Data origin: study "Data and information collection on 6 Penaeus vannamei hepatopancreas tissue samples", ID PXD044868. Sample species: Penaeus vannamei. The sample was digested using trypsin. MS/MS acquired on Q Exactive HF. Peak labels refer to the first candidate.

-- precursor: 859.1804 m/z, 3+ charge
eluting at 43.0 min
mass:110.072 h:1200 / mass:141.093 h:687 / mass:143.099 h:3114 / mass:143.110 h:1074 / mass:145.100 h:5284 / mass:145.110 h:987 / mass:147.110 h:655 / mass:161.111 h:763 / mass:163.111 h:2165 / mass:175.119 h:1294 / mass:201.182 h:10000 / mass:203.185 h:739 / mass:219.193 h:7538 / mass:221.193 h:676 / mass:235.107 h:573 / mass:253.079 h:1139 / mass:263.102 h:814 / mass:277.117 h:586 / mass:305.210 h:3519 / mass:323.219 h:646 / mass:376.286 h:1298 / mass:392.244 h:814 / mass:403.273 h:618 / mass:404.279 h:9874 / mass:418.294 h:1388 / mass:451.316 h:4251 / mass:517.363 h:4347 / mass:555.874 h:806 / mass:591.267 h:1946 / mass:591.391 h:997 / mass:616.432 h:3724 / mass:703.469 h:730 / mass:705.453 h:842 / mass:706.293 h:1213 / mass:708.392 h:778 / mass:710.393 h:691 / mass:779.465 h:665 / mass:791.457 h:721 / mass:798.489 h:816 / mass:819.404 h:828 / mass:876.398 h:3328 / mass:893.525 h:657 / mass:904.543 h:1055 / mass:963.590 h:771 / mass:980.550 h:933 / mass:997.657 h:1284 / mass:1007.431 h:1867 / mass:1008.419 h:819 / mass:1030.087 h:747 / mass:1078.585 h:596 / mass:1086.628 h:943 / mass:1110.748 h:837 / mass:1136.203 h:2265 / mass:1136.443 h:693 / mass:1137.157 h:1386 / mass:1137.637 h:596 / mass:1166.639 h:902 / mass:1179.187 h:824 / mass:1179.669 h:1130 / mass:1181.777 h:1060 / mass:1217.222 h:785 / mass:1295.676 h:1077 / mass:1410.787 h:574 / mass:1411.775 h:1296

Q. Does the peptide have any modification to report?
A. Yes. The peptide carries the following: an iTRAQ 8-plex tag on the N-terminus, an iTRAQ 8-plex tag on K14 and an iTRAQ 8-plex tag on K15.

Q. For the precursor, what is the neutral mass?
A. The m/z less the proton mass (1.00728), all multiplied by 3, is 2574.519 Da.

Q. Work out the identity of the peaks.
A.
305.210: cleaved tag
376.286: a1
404.279: b1
451.316: y1
517.363: b2
555.874: y4^2
591.391: y5^2
616.432: b3
703.469: b4
705.453: y7^2
893.525: y10^2
904.543: b6
980.550: y12^2
997.657: y3
1030.087: y13^2
1086.628: y14^2
1110.748: y4
1166.639: b8
1181.777: y5
1295.676: b9

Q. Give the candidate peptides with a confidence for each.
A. (+304.21)-VLVSSNFDEVALNK(+304.21)K(+304.21)
Estimated probability: 99%

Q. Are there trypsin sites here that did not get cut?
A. Missed after K14; count 1.

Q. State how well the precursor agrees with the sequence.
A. The calculated m/z is 859.1789, so the error is +1.7 ppm.

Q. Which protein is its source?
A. Protein disulfide-isomerase (C7M84_022855, A0A423U5I3), residues 402 to 416; the same sequence is also encoded elsewhere (other genes: 1).